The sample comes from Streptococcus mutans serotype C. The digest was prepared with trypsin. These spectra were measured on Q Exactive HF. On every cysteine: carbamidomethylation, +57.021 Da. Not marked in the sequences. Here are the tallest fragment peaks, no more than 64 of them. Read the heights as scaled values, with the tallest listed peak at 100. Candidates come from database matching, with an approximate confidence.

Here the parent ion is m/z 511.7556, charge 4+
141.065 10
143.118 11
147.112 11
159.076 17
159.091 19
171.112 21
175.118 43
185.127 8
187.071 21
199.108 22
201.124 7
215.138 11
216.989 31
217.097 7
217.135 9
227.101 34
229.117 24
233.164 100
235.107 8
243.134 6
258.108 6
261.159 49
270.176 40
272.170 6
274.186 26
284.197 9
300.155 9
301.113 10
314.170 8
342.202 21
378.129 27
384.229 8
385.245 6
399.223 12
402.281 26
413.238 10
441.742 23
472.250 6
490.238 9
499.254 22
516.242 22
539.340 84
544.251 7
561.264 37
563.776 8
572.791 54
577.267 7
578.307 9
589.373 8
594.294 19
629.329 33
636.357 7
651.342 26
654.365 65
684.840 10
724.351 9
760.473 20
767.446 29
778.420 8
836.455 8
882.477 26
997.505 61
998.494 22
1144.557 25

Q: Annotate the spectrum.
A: a2 (233.16), y4 (539.34), y5 (654.37), y8 (997.51), y9²⁺ (572.79), b2 (261.16), y1 (175.12), y4²⁺ (270.18), b5 (561.26), int PE (227.10), y10²⁺ (629.33), y6 (767.45), int FDD (378.13), y3 (402.28), y2 (274.19), y7 (882.48), y9 (1144.56), int DI (229.12), y7²⁺ (441.74), int PE-CO (199.11), y8²⁺ (499.25), int AD (187.07), int AD-CO (159.08), int EI-CO (215.14), int ADN (301.11), y11-H2O²⁺ (684.84), int LAD (300.16), int LA (185.13), y6²⁺ (384.23), int DI-CO (201.12), y5-H2O (636.36), int EI (243.13)

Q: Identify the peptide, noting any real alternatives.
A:
  FLADNPEIFDDIDHKVR | highly likely, 90%